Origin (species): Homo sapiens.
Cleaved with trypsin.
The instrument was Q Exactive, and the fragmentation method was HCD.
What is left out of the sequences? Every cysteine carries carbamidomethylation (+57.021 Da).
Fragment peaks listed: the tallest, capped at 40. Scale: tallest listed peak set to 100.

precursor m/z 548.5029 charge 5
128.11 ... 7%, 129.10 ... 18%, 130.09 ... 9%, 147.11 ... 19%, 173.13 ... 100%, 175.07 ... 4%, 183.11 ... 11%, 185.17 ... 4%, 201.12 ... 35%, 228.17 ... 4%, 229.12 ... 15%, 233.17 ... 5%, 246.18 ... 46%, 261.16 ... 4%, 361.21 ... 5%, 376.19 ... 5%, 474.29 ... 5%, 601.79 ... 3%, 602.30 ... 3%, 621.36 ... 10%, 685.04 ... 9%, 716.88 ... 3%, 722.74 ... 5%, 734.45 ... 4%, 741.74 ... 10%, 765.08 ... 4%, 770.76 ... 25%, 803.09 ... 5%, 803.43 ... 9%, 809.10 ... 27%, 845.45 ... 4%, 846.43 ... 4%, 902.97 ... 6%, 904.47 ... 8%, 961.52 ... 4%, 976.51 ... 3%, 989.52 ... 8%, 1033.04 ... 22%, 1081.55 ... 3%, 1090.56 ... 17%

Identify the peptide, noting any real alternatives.
  TVLDSGISEVRSDRDKFVIFLDVK	very strong

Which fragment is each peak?
129.10 → y1-18
130.09 → y1-17
147.11 → y1
173.13 → a2
183.11 → b2-18
201.12 → b2
228.17 → y2-18
229.12 → int. LD
233.17 → int. IF-28
246.18 → y2
261.16 → int. IF
361.21 → y3
376.19 → int. FLD
474.29 → y4
621.36 → y5
685.04 → y17^3+
722.74 → y18^3+
734.45 → y6
741.74 → y19^3+
770.76 → y20^3+
809.10 → y21^3+

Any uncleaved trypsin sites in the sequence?
3 found, after R11, R14 and K16.

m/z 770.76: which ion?
The m/z 770.76 peak is y20^3+, meaning the last 20 residues (SGISEVRSDRDKFVIFLDVK), charge 3+.

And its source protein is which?
Alpha-crystallin A chain (CRYAA, P02489), residues 55 to 78.

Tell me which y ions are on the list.
y1, y2, y3, y4, y5, y6, y17, y18, y19, y20 and y21.